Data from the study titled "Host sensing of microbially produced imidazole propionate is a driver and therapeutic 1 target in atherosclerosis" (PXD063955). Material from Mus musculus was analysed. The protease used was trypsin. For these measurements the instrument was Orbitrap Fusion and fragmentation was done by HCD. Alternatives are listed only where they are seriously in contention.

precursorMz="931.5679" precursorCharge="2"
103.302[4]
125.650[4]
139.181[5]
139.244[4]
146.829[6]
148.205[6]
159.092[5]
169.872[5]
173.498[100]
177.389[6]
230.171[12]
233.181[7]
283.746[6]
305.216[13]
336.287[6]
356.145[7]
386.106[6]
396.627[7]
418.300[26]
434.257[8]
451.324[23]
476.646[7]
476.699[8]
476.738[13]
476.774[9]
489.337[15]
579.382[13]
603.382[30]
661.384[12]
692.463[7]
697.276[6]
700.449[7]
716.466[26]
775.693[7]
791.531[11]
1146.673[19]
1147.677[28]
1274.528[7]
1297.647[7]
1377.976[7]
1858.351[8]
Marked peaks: {"y1": 451.324, "y2": 579.382, "y3": 692.463, "y4": 791.531, "y7": 1146.673, "b1": 418.300, "b2": 489.337, "b3": 603.382, "b4": 716.466, "internal PEE": 356.145, "intact tag": 305.216}
Sequence: [+304.2071]-LANLPEEVIQK[+304.2071] [99%]
Modified residues: a TMTpro tag on the N-terminus and a TMTpro tag on K11 | Formula: C72[13C]14H146N16[15N]4O24 | Calculated mass: 1861.1170 Da | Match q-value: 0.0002 | Taxon: Mus musculus | Precursor neutral mass: 1861.121 Da